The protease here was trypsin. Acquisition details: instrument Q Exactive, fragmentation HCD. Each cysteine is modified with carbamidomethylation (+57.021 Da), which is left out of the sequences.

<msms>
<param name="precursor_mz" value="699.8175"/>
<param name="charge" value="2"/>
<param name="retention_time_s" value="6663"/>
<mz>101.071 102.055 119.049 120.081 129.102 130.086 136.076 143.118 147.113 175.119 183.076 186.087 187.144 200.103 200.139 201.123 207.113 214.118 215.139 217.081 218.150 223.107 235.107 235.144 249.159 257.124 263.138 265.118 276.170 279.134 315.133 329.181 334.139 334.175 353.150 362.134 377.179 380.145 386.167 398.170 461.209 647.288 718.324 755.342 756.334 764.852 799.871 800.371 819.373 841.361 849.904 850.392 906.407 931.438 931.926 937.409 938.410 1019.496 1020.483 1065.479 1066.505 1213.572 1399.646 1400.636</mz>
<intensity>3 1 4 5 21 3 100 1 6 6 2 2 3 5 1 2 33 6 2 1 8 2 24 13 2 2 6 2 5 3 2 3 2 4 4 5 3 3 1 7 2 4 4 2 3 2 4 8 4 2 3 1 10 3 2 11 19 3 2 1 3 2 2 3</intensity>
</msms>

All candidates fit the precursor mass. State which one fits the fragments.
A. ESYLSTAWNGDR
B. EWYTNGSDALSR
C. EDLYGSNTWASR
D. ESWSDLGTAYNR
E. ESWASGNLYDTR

The answer is A, ESYLSTAWNGDR.

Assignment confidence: 0.99
Interpreted peaks: 175.119 -> y1, 461.209 -> y4, 647.288 -> y5, 718.324 -> y6, 819.373 -> y7, 906.407 -> y8, 1019.496 -> y9, 217.081 -> b2, 380.145 -> b3, 362.134 -> b3-H2O, 102.055 -> a1, 136.076 -> imm Y